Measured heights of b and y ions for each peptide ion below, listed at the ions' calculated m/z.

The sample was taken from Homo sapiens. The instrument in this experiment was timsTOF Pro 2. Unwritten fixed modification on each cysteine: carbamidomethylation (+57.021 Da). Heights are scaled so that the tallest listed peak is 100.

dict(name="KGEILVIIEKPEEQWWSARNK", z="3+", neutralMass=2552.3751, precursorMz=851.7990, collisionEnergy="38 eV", msms=[(315.17, 100, "b3+"), (417.26, 56, "y3+"), (541.33, 61, "b5+"), (640.40, 55, "b6+"), (715.84, 94, "y11++"), (753.49, 84, "b7+"), (761.41, 39, "y6+"), (779.89, 86, "y12++"), (844.41, 59, "y13++"), (866.57, 57, "b8+"), (1007.03, 65, "y16++"), (1063.57, 50, "y17++"), (1204.59, 56, "y9+"), (1333.63, 37, "y10+")])

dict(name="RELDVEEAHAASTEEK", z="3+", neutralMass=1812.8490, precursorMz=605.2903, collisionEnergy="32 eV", msms=[(276.16, 24, "y2+"), (405.20, 17, "y3+"), (436.21, 45, "b7++"), (436.71, 52, "y8++"), (471.73, 21, "b8++"), (472.23, 21, "y9++"), (506.25, 20, "y4+"), (514.26, 45, "b4+"), (536.75, 31, "y10++"), (540.26, 100, "b9++"), (575.78, 32, "b10++"), (593.28, 11, "y5+"), (611.30, 22, "b11++"), (613.33, 33, "b5+"), (650.80, 27, "y12++"), (654.81, 41, "b12++"), (664.31, 38, "y6+"), (705.34, 18, "b13++"), (735.35, 12, "y7+"), (742.37, 16, "b6+"), (769.86, 25, "b14++"), (834.38, 34, "b15++"), (871.42, 18, "b7+"), (872.41, 19, "y8+"), (942.45, 30, "b8+"), (943.45, 9, "y9+"), (1072.49, 11, "y10+"), (1079.51, 15, "b9+"), (1150.55, 24, "b10+"), (1201.53, 17, "y11+"), (1308.62, 12, "b12+")])

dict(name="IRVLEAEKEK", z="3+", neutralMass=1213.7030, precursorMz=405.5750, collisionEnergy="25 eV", msms=[(270.19, 53, "b2+"), (276.16, 55, "y2+"), (369.26, 76, "b3+"), (404.25, 87, "y3+"), (473.27, 50, "y8++"), (482.34, 65, "b4+"), (533.29, 100, "y4+"), (551.32, 64, "y9++"), (604.33, 18, "y5+"), (611.39, 100, "b5+"), (682.42, 27, "b6+"), (733.37, 47, "y6+"), (811.47, 34, "b7+"), (846.46, 12, "y7+"), (939.56, 22, "b8+")])

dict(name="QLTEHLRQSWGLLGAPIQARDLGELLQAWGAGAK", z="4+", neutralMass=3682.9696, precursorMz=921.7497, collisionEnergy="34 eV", msms=[(589.31, 41, "y6+"), (640.33, 58, "b10++"), (660.35, 25, "y7+"), (725.38, 100, "b12++"), (781.93, 97, "b13++"), (788.40, 58, "y8+"), (845.95, 7, "b15++"), (1061.57, 90, "y21++"), (1118.12, 38, "y22++")])

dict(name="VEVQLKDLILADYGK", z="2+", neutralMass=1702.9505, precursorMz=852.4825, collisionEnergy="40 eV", msms=[(204.13, 75, "y2+"), (229.12, 45, "b2+"), (328.19, 100, "b3+"), (367.20, 52, "y3+"), (456.25, 8, "b4+"), (553.26, 15, "y5+"), (569.33, 79, "b5+"), (666.35, 68, "y6+"), (697.42, 75, "b6+"), (779.43, 65, "y7+"), (812.45, 53, "b7+"), (892.51, 71, "y8+"), (1007.54, 74, "y9+"), (1135.64, 25, "y10+"), (1151.70, 30, "b10+"), (1248.72, 56, "y11+"), (1337.77, 40, "b12+"), (1376.78, 38, "y12+")])